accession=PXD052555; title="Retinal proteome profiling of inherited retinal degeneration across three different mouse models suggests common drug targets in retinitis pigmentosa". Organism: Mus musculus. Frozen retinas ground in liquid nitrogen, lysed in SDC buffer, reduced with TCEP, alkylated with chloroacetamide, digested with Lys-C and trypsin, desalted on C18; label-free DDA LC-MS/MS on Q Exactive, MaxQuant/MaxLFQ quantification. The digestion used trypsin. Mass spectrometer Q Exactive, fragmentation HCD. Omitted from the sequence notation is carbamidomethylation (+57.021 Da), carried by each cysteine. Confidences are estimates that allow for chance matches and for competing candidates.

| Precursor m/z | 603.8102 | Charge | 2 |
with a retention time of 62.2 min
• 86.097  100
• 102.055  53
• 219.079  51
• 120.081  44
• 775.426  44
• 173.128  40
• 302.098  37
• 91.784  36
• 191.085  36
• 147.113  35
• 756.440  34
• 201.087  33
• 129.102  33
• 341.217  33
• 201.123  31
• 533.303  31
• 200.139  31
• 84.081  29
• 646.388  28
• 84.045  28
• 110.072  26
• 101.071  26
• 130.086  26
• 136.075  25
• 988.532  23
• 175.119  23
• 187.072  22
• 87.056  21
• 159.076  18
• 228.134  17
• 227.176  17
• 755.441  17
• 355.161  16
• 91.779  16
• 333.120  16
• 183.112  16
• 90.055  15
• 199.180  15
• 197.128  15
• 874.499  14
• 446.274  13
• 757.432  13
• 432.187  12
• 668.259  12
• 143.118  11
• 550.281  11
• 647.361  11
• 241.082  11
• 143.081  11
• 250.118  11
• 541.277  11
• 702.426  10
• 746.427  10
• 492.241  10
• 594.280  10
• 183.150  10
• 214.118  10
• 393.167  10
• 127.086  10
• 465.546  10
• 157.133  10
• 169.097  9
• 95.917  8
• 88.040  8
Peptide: M[Oxidation]ANVELSSLAR, probability 99%
Mods: oxidation on M1
Calculated monoisotopic mass: 1205.6074 Da
Mass error: -1.3 ppm
Explained intensity: 35%
Organism: Mus musculus
Specificity: one end was not made by the enzyme
Order taken from the database: M1-A2, S8-A10
Labelled peaks:
imm(E-H2O) 84.045
imm(L/I) 86.097
imm(N) 87.056
imm(E) 102.055
y(1) 175.119
a(2) 191.085
b(2) 219.079
b(3) 333.120
b(4) 432.187
y(4) 446.274
y(5) 533.303
y(6) 646.388
y(7) 775.426
y(8) 874.499
y(9) 988.532